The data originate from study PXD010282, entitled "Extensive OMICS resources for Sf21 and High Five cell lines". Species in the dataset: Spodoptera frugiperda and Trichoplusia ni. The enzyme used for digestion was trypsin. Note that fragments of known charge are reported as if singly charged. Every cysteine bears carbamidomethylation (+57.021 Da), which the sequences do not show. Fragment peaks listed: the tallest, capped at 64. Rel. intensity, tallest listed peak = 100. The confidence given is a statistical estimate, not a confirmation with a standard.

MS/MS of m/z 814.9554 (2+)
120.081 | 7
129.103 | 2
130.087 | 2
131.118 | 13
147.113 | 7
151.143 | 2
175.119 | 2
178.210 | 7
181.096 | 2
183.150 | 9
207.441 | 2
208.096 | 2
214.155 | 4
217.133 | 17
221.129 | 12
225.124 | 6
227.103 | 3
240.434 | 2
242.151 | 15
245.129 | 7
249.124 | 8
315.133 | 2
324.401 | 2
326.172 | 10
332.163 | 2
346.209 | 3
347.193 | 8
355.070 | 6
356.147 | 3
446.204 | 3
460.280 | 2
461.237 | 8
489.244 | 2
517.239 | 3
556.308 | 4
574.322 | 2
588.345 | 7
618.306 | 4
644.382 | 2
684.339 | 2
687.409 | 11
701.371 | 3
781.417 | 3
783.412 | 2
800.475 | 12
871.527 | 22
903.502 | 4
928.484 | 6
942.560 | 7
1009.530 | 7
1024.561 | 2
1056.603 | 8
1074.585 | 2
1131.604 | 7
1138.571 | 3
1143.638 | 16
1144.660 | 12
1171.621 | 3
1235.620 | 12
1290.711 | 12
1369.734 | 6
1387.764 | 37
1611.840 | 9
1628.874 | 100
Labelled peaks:
120.081  imm. F
129.103  y1-H2O
130.087  y1-NH3
147.113  y1
214.155  a2
225.124  b2-NH3
242.151  b2
332.163  internal-PFS
347.193  y3
446.204  internal-PFSN
460.280  y4
517.239  internal-PFSNA
687.409  y6
871.527  y8
942.560  y9
1056.603  y10
1143.638  y11
1290.711  y12
1387.764  y13
Best hit: IQPFSNAALVQLAEK
Match probability: 99%
Lower-ranked matches: nothing close
Molecular formula: C74H121N19O22; Calculated monoisotopic mass: 1627.8934 Da; Intensity explained: 34%; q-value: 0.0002; From protein: Ecto-NOX disulfide-thiol exchanger 2-like (LOC113496549, A0A7E5VTH0); Protein positions: 314-328; Organism: Trichoplusia ni; Measured neutral mass: 1627.896 Da; Order taken from the database: I1-Q2, A8-L9, V10-Q11, A13-E14